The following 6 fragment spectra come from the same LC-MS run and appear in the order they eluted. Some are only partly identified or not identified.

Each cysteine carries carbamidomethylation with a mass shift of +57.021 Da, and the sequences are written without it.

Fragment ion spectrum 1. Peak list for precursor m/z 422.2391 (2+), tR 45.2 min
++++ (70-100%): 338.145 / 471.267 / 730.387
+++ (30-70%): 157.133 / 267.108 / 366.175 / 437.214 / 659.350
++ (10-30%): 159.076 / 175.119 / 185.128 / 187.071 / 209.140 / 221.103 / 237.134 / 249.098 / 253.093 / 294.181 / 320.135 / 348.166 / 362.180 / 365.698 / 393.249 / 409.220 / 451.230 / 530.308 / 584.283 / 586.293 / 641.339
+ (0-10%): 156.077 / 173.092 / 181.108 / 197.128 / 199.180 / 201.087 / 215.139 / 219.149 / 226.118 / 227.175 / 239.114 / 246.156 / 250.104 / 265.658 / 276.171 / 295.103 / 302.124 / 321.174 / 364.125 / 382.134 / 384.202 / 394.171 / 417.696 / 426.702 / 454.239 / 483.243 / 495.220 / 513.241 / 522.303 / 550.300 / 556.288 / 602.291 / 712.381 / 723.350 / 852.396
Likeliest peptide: IAEHVFK, probability 99%
Backbone bonds with an ion: 5 of 6 | Species: Ruegeria pomeroyi | Precursor neutral mass: 842.464 Da | Order taken from the database: F6-K7
Labelled peaks:
internal AEH	338.145
y6	730.387
internal AEHV	437.214
a2	157.133
internal EHV	366.175
y5	659.350
y4	530.308
y2	294.181
b2	185.128
y3	393.249
y6++	365.698
internal AEH-H2O	320.135
b4	451.230
internal EHV-H2O	348.166
y5-H2O	641.339
b5	550.300
y4++	265.658
y5-H2O++	321.174
a5	522.303
internal HVF	384.202
internal EHVF	513.241
b4++	226.118
y6-H2O	712.381
y2-H2O	276.171
Apparently also in the isolation window: GEILEHDPQAR (3+, m/z 422.21): y1 175.119, b2 187.071, y2 246.156, y4 471.267, y5 586.293, y6 723.350, y7 852.396

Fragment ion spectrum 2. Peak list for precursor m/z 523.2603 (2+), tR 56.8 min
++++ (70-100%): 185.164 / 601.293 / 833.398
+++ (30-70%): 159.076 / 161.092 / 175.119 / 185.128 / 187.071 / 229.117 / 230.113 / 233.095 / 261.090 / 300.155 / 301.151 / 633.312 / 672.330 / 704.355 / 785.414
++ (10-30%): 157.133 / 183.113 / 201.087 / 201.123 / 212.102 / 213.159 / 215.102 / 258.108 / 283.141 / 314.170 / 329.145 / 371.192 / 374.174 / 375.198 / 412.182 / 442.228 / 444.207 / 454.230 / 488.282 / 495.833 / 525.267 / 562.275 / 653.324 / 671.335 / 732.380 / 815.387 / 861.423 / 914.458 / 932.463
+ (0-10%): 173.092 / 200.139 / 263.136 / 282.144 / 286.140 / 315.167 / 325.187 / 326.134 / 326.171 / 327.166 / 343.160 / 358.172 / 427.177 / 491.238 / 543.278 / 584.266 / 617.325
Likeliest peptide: LDAAATQVDAA, probability 99%
Backbone bonds with an ion: 7 of 10 | Species: Ruegeria pomeroyi | Precursor neutral mass: 1044.506 Da | Order taken from the database: L1-D2, V8-D9
Labelled peaks:
b2	229.117
b3	300.155
y2	161.092
y3-H2O	258.108
a2	201.123
b4	371.192
b6-H2O	525.267
b5	442.228
b7	671.335
b7-H2O	653.324
b6	543.278
b3-H2O	282.144
Apparently also in the isolation window: MELAPEAER (2+, m/z 523.25): y1 175.119, b2 261.090, b3 374.174, y3 375.198, y5 601.293, y6 672.330, y7 785.414, y8 914.458

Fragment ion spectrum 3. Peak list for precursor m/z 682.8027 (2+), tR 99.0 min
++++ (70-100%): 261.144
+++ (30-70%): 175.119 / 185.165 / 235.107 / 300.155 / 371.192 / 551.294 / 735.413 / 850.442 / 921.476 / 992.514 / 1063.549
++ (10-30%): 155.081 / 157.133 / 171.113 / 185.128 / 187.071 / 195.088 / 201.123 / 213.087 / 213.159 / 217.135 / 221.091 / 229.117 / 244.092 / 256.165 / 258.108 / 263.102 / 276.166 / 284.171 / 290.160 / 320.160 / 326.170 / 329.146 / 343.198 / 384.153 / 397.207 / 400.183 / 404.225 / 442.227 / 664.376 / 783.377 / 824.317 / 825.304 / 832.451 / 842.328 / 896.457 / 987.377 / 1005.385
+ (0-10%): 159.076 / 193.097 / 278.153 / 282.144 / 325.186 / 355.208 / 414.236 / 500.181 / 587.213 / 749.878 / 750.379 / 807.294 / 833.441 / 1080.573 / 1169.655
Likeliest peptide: QDFSGSYGYVLE, probability 90%
Backbone bonds with an ion: 4 of 11 | Species: Ruegeria pomeroyi | Precursor neutral mass: 1363.591 Da | Order taken from the database: Q1-D2, F3-G8, L11-E12
Labelled peaks:
y2	261.144
b8	842.328
b8-H2O	824.317
b8-NH3	825.304
b2	244.092
b9	1005.385
b9-H2O	987.377
Apparently also in the isolation window: ADLAAADAIFQTR (2+, m/z 681.85): y1 175.119, b2 187.071, y2 276.166, b3 300.155, b4 371.192, y3 404.225, b5 442.227, y4 551.294, y5 664.376, y6 735.413, y7 850.442, y8 921.476, y9 992.514, y10 1063.549

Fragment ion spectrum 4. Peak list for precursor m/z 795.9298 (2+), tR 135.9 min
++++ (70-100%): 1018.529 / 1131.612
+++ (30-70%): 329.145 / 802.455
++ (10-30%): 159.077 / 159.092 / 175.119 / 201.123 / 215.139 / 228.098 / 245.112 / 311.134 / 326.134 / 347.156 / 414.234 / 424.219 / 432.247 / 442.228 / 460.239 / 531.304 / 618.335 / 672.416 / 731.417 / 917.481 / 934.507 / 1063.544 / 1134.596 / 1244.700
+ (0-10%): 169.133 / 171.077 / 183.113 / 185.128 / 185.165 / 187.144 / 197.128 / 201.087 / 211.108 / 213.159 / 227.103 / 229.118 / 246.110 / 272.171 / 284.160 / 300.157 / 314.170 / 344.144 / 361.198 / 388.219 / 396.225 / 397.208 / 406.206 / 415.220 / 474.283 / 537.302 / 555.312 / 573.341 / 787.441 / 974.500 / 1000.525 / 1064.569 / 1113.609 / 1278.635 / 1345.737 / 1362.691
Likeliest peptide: TGSTIITDALSGLWR, probability 99%
Backbone bonds with an ion: 13 of 14 | Species: Ruegeria pomeroyi | Precursor neutral mass: 1589.845 Da | Order taken from the database: T1-G2
Labelled peaks:
y10	1131.612
y9	1018.529
b4-H2O	329.145
y7	802.455
b5-H2O	442.228
y8	917.481
y5	618.335
y1	175.119
y11	1244.700
internal LS	201.123
a5	432.247
y6	731.417
b4	347.156
internal TI	215.139
b2	159.077
b3-H2O	228.098
b5	460.239
y4	531.304
immonium W	159.092
b3	246.110
internal LS-H2O	183.113
y2	361.198
y3	474.283
internal TI-CO	187.144
y12	1345.737
internal AL	185.128
b6-H2O	555.312
internal TI-H2O	197.128
y10-H2O	1113.609
internal DAL	300.157
y9-H2O	1000.525
Apparently also in the isolation window: EVDLAEFDVVWLR (2+, m/z 795.91): b2 229.118, b3 344.144, y5 672.416, y6 787.441, y7 934.507, y9 1134.596

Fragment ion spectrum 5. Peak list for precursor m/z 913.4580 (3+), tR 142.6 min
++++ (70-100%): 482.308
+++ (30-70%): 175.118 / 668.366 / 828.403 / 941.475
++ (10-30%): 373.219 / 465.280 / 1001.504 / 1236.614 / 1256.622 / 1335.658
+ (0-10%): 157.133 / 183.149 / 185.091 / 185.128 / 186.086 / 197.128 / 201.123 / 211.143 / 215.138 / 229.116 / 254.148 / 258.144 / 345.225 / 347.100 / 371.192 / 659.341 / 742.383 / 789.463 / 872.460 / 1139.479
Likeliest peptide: ALQTTGPHMLADVFSDILCGEPPIR, probability 90%
Backbone bonds with an ion: 9 of 24 | Species: Ruegeria pomeroyi | Precursor neutral mass: 2737.352 Da | Order taken from the database: A1-L2, Q3-D12, S15-I17, G20-E21, P22-I24
Labelled peaks:
y4	482.308
y7	828.403
y8	941.475
y1	175.118
y6	668.366
b12	1236.614
y11	1256.622
b13	1335.658
y4-NH3	465.280
internal PI-CO	183.149
b13-H2O++	659.341
a2	157.133
internal DI	229.116
b2	185.128
internal PI	211.143
internal CGE	347.100
internal DI-CO	201.123

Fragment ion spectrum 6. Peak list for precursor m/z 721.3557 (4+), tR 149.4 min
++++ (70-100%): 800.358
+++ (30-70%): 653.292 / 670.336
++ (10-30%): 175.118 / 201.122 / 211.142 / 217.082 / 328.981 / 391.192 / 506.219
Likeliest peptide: VMRPGEPPTVEAASALFDTLFFDSER, probability 60%
Precursor neutral mass: 2881.394 Da
Labelled peaks:
y6	800.358
y5	653.292
b6	670.336
y3	391.192
y4	506.219
y1	175.118
internal DT	217.082
internal TV	201.122

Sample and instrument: Organisms in this study: Alteromonas macleodii and Ruegeria pomeroyi DSS-3. Sample conditions: strain: DSS-3; material: cells; medium: acetate. The proteins underwent trypsin digestion. The mass spectrometer was Orbitrap Fusion.